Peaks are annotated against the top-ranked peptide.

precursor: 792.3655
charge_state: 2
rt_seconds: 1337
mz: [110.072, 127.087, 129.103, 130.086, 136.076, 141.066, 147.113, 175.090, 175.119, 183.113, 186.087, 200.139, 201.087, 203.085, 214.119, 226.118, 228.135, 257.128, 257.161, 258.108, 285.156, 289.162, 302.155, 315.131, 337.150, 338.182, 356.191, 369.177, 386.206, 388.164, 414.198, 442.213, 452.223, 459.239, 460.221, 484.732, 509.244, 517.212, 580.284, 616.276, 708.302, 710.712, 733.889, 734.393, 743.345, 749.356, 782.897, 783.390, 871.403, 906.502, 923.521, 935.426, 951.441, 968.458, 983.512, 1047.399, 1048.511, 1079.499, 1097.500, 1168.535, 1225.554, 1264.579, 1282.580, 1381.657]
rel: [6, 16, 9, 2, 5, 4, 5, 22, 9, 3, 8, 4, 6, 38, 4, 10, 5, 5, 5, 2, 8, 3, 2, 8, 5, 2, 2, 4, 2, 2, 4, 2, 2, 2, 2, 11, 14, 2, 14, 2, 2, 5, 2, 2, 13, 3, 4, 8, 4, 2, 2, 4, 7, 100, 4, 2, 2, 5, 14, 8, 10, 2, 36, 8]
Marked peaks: y8 968.458, b2 203.085, y12 1282.580, a2 175.090, y9 1097.500, y4 509.244, y5 580.284, y6 743.345, y8 2+ 484.732, y11 1225.554, int. PQ 226.118, y1 175.119, y10 1168.535, y13 1381.657, int. GGA 186.087, int. VGGA 285.156, int. GGAE 315.131, int. AE 201.087, immonium Y 136.076, y9-H2O 1079.499, y7 871.403, int. VGG 214.119, y2 289.162, int. PQYA 460.221, int. GAE 258.108, b7 616.276, y12-H2O 1264.579, y3 452.223, b3 302.155
Putative peptide: AMVGGAEPQYAGYNR
Reliability: near certain
Monoisotopic mass: 1582.7198 Da; Explained intensity: 73%; Order taken from the database: A1-M2

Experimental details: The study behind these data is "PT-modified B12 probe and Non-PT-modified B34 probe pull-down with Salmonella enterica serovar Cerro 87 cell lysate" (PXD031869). The material is from Salmonella enterica subsp. enterica serovar Cerro. Sample conditions: strain: Cerro 87; material: cell lysate pull-down; medium: LB; treatment: PT-modified DNA probe B12 pull-down. Digestion of the proteins employed trypsin. The mass spectrometer used for acquisition was Q Exactive.